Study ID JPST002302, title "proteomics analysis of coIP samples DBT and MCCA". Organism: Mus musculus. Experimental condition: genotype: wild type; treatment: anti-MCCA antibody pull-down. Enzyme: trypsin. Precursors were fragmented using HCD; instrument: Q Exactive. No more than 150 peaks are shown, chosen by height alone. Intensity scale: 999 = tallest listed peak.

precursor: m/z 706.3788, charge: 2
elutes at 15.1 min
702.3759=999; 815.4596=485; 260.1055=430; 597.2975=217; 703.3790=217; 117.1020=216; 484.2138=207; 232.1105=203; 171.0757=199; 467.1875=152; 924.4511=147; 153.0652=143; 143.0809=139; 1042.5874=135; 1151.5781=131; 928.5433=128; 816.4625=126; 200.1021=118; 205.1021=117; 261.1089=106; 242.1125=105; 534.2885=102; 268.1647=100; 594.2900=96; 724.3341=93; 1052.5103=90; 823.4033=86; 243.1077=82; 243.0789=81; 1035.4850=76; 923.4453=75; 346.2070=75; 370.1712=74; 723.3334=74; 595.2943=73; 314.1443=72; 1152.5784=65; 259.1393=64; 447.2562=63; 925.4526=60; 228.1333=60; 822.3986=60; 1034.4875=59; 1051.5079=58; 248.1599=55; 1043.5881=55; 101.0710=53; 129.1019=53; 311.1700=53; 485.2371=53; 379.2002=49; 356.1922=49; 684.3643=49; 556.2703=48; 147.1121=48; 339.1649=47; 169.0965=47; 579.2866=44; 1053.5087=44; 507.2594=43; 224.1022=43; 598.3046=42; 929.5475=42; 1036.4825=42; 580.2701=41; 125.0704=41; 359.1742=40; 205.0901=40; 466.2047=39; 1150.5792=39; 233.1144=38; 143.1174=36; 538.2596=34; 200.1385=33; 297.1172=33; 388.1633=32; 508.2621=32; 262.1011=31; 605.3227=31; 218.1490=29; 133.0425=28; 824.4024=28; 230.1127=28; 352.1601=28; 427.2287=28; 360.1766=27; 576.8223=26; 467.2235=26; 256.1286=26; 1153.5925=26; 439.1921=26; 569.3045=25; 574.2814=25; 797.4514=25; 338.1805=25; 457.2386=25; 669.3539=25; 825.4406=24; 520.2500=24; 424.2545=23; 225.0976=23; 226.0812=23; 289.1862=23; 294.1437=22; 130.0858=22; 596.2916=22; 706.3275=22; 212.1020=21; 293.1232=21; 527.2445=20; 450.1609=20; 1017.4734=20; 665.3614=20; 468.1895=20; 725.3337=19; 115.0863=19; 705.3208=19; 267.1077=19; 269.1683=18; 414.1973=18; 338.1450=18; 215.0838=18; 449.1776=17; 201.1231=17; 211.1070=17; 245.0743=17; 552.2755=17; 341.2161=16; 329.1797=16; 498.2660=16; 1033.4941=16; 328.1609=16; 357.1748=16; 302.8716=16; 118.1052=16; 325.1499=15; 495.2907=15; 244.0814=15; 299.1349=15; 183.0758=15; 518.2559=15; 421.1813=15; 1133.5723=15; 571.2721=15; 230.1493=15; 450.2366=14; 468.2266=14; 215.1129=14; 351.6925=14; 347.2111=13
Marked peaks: 147.1121 (y1 +K) | 218.1490 (y2 +A) | 289.1862 (y3 +A) | 346.2070 (y4 +G) | 447.2562 (y5 +T) | 534.2885 (y6 +S) | 605.3227 (y7 +A) | 702.3759 (y8 +P) | 351.6925 (y8(2+)) | 815.4596 (y9 +I) | 928.5433 (y10 +I) | 1042.5874 (y11 +N) | 171.0757 (b2 +(ac)-GA) | 242.1125 (b3 +A) | 370.1712 (b4 +Q) | 484.2138 (b5 +N) | 597.2975 (b6 +I) | 129.1019 (y1-H2O) | 130.0858 (y1-NH3) | 200.1385 (y2-H2O) | 201.1231 (y2-NH3) | 329.1797 (y4-NH3) | 684.3643 (y8-H2O) | 797.4514 (y9-H2O) | 576.8223 (y12-H2O(2+)) | 153.0652 (b2-H2O) | 224.1022 (b3-H2O) | 352.1601 (b4-H2O) | 466.2047 (b5-H2O) | 467.1875 (b5-NH3) | 579.2866 (b6-H2O) | 580.2701 (b6-NH3) | 143.0809 (a2) | 569.3045 (a6) | 169.0965 (internal PA) | 200.1021 (internal AQ) | 212.1020 (internal TGA-H2O) | 215.1129 (internal QN-CO) | 228.1333 (internal NI) | 230.1127 (internal TGA) | 243.1077 (internal QN) | 256.1286 (internal PAS) | 314.1443 (internal AQN) | 341.2161 (internal NII) | 356.1922 (internal QNI) | 357.1748 (internal PAST) | 414.1973 (internal PASTG) | 427.2287 (internal AQNI) | 485.2371 (internal PASTGA) | 101.0710 (immonium Q) | 347.2111 (y4+i) | 468.1895 (b5-NH3+i) | 598.3046 (b6+i) | 703.3790 (y8+i) | 816.4625 (y9+i) | 929.5475 (y10+i) | 1043.5881 (y11+i)
ID: (ac)-GAAQNIIPASTGAAK
Confidence: 0.55